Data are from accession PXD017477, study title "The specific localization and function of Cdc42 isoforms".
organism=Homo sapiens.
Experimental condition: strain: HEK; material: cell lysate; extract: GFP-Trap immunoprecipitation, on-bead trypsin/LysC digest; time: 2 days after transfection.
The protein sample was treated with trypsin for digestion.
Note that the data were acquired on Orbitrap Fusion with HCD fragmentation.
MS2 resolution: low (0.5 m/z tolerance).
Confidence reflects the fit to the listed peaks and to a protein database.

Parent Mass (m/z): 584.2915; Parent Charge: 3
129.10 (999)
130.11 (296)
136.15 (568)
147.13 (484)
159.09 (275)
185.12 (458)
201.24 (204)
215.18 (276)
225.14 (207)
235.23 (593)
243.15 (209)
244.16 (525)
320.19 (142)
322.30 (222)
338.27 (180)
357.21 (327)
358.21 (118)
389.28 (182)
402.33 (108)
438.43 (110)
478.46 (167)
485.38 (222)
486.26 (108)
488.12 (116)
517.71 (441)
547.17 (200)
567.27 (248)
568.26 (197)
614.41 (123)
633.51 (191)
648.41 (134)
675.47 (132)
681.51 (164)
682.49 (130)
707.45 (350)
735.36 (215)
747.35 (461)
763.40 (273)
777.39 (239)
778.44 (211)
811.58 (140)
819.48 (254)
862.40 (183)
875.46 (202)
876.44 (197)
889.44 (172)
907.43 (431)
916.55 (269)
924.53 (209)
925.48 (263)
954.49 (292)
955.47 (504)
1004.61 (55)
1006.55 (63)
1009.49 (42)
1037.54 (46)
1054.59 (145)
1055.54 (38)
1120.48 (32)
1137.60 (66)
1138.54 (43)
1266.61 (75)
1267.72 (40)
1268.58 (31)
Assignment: LSHFEYVKNEDLEK
Confidence in the match: very high
Molecular formula: C79H119N19O26
Intensity explained: 41%
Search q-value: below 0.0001
Protein: Activated CDC42 kinase 1 (TNK2, Q07912)
Residues: 35-48
Assigned peaks: y1-H2O at 129.10; imm. Y at 136.15; y1 at 147.13; b2 at 201.24; b4^2+ at 243.15; b3-H2O at 320.19; b3 at 338.27; y3 at 389.28; y7^2+ at 438.43; b4 at 485.38; y8^2+ at 488.12; y12^3+ at 517.71; b5 at 614.41; y5 at 633.51; y11^2+ at 707.45; y6 at 747.35; b6 at 777.39; y13^2+ at 819.48; y7 at 875.46; b8 at 1004.61; y9-NH3 at 1120.48; y9 at 1137.60; y9 M+1 at 1138.54; y10 at 1266.61; y10 M+1 at 1267.72